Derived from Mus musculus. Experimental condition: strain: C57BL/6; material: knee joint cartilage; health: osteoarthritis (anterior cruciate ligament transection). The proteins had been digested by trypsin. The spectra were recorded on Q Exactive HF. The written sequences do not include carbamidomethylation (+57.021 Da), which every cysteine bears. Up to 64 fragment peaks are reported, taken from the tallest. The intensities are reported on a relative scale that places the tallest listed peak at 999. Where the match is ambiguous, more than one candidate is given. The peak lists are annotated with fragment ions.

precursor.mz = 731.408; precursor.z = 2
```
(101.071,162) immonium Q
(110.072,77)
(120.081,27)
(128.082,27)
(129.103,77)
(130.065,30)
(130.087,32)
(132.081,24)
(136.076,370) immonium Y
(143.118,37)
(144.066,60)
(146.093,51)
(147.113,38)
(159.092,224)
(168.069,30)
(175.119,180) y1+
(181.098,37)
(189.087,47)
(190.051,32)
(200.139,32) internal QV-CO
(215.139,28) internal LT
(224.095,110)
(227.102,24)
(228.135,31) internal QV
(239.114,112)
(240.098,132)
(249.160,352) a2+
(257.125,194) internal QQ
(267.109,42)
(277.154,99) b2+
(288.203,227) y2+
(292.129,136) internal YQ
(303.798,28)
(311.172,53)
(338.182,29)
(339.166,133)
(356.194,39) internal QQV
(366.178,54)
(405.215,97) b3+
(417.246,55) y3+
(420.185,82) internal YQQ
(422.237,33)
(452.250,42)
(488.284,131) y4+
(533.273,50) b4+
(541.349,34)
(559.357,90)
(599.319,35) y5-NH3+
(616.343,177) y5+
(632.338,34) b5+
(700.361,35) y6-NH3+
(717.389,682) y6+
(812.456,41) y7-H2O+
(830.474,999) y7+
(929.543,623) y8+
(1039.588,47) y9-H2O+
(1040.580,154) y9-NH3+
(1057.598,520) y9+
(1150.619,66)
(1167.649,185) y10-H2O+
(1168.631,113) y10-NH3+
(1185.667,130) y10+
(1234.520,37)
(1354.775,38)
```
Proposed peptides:
* LYQQVLTQAELR - 99%
Calculated monoisotopic mass: 1460.7987 Da
Intensity explained: 76%
Cleavages seen: 10 of 11
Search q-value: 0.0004
Source protein: Spectrin beta chain, erythrocytic (Sptb, P15508)
Position in protein: 821-832
Species: Mus musculus
Residues the ladder does not order: L1-Y2